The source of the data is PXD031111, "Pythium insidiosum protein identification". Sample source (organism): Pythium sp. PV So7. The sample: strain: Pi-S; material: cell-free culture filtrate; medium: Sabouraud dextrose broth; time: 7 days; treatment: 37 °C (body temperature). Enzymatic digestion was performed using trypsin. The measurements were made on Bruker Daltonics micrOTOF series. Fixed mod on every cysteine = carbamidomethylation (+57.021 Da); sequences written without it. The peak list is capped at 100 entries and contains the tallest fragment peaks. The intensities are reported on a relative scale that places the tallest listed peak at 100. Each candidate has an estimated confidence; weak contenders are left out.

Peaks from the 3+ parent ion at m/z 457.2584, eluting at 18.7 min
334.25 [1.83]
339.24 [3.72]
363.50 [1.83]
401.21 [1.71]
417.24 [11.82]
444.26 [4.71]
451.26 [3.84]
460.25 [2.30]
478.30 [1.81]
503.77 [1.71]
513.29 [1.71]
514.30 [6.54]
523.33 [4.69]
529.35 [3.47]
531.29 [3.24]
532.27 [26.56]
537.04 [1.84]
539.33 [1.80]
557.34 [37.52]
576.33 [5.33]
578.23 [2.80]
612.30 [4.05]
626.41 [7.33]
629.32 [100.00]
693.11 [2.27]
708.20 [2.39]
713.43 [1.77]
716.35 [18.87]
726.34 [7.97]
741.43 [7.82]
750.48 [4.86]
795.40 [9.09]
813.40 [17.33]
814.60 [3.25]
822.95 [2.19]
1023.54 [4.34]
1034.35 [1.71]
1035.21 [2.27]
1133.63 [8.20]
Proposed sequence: AFKPLPSPDELR
Confidence: 99%
Explained intensity: 79%
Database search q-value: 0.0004
Stretches of unproven order: A1-F2, E10-R12
Peak identities:
* 339.24 = internal KPL
* 417.24 = y3
* 444.26 = b4
* 529.35 = a5
* 532.27 = y4
* 539.33 = b5-H2O
* 557.34 = b5
* 576.33 = y10²⁺
* 612.30 = y5-NH3
* 629.32 = y5
* 716.35 = y6
* 741.43 = b7
* 795.40 = y7-H2O
* 813.40 = y7
* 1023.54 = y9
* 1133.63 = y10-H2O